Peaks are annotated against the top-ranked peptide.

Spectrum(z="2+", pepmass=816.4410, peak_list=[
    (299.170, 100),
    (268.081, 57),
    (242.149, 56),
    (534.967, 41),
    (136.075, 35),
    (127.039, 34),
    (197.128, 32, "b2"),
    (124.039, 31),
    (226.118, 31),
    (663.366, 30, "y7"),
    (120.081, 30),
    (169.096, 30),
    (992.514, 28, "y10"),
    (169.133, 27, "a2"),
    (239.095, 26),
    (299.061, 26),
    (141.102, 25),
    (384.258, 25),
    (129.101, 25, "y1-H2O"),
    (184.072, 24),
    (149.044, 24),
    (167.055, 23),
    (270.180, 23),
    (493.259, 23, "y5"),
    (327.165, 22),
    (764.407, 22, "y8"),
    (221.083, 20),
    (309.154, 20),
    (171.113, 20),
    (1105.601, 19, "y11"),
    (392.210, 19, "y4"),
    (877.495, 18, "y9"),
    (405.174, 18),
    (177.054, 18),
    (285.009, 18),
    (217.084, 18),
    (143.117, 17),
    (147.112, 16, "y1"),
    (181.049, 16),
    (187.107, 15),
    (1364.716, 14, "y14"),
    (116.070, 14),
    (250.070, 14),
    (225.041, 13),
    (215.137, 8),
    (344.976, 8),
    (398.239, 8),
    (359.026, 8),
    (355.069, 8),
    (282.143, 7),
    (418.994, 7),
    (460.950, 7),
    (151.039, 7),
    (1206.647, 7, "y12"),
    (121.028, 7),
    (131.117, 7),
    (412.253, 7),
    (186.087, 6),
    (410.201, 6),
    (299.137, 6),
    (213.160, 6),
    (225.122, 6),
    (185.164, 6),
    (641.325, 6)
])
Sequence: VPAGTTLDLTGLTSGTK
Probability: 99%
Lower-ranked matches: none
PTMs: none
Molecular formula: C70H122N18O26
Intensity explained: 22%
Backbone bonds with an ion: 11 of 16
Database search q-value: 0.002
Observed mass: 1630.867 Da
Cleavage: one end was not made by the enzyme

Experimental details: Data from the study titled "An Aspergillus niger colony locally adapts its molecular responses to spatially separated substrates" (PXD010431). Taxon: Aspergillus niger. The study asks whether a single Aspergillus niger colony adapts its molecular responses locally when different parts of it grow on spatially separated carbon substrates (glucose, wheat bran, sugar beet pulp). Colony sections were profiled by transcriptomics, proteomics and metabolomics; this dataset holds a proteomics run. Recorded for this sample: extract: tryptic peptides. Proteolytic enzyme: trypsin. Note that the instrument was Q Exactive.